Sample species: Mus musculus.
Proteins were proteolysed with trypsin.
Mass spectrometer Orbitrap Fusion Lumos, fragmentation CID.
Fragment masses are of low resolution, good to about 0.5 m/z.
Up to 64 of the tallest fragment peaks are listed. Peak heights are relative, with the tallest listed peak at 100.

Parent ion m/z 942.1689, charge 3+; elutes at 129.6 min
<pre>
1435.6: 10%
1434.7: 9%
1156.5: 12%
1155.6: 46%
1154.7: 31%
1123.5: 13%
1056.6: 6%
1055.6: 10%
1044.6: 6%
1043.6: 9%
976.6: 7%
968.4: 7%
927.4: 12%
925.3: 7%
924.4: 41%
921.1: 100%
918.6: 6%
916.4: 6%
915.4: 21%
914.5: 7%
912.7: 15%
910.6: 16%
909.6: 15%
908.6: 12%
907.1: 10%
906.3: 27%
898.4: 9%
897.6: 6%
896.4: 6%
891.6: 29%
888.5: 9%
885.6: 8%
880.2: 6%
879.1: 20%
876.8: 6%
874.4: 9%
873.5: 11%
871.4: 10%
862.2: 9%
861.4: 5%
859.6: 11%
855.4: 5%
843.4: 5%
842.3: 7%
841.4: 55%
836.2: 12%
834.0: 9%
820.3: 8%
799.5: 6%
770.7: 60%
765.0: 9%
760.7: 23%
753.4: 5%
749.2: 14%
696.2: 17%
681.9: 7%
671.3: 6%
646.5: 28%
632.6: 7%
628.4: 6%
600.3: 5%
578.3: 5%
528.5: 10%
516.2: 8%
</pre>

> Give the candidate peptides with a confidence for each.
(+229.16)-EQLAQQQVHVEM(+15.99)DVAK(+229.16)PDLTA (confidence 0.99)

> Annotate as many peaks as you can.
{"y5": 516.2, "b7^2+": 528.5, "b3": 600.3, "b9^2+": 646.5, "b4": 671.3, "b10^2+": 696.2, "b11^2+": 760.7, "b16^3+": 770.7, "b5": 799.5, "b12^2+": 834.0, "y13^2+": 836.2, "b18^3+": 841.4, "y6-H2O": 855.4, "y6": 873.5, "b19^3+": 879.1, "y14^2+": 885.6, "b13^2+": 891.6, "b6-H2O": 909.6, "b20^3+": 912.7, "b15^2+": 976.6, "y8": 1043.6, "y8 13C": 1044.6, "b7": 1055.6, "b7 13C": 1056.6, "b8": 1154.7, "b16^2+": 1155.6, "y11": 1434.7}

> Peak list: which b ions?
b3, b4, b5, b7, b8, b9, b10, b11, b12, b13, b15, b16, b18, b19 and b20.

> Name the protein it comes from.
Glial fibrillary acidic protein (Gfap, P03995), residues 210 to 230.

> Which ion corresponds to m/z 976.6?
Identity of m/z 976.6: b15^2+ - the first 15 residues (EQLAQQQVHVEMDVA), charge 2+.